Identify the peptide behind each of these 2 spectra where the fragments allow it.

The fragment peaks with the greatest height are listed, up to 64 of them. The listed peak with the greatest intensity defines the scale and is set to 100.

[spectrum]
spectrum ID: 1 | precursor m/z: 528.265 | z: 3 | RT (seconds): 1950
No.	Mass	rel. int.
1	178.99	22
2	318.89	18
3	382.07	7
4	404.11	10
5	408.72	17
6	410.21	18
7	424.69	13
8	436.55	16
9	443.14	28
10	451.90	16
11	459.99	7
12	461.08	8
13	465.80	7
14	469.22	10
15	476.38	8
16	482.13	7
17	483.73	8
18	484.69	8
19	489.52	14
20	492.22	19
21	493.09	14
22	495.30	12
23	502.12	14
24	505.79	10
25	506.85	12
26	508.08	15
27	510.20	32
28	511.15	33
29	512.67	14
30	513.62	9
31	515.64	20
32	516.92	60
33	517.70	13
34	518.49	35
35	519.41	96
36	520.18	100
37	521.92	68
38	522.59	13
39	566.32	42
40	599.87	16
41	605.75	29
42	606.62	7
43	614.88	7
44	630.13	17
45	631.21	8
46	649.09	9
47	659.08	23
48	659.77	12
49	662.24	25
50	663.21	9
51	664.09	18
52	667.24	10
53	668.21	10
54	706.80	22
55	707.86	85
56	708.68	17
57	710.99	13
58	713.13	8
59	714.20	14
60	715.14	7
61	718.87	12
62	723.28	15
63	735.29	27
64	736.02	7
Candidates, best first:
- HQADVC[Carbamidomethyl]HAYQLLK (50%)
- HQADVC[Carbamidomethyl]HAYQILK (50%)
Observed mass: 1581.773 Da
Assigned peaks, assuming the first:
| m/z | ion |
|---|---|
| 424.69 | b7^2+ |
| 516.92 | y8^2+ |
| 522.59 | parent-H2O^3+ |
| 566.32 | y9^2+ |
| 605.75 | b10^2+ |
| 614.88 | y10-H2O^2+ |
| 662.24 | b11^2+ |
| 718.87 | b12^2+ |
| 723.28 | y12^2+ |
| 735.29 | y6 |

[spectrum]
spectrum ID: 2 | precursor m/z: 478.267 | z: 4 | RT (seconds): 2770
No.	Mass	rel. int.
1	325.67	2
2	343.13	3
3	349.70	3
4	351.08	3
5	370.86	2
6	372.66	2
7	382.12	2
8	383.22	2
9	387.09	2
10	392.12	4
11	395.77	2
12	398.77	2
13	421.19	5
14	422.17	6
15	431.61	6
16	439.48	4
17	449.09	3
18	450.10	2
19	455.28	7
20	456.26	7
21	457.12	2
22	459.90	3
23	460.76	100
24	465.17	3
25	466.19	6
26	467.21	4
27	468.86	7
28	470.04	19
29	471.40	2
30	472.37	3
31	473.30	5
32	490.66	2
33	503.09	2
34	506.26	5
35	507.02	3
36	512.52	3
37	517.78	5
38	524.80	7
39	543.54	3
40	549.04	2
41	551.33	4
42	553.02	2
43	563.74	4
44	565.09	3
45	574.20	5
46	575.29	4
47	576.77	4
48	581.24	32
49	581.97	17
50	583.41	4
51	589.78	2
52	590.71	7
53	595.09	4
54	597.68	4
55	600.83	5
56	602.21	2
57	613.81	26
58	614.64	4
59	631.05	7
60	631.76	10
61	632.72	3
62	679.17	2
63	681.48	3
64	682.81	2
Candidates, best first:
- APLRPDIVTYVHSNISK (80%)
Observed mass: 1909.039 Da
Assigned peaks:
| m/z | ion |
|---|---|
| 581.24 | y15^3+ |
| 613.81 | b11^2+ or y16^3+ |

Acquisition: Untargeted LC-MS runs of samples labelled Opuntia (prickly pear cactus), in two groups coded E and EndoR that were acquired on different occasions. The enzyme used for digestion was trypsin. Spectra were acquired by CID fragmentation. Fragments were measured at unit resolution, so match them within 0.5 m/z.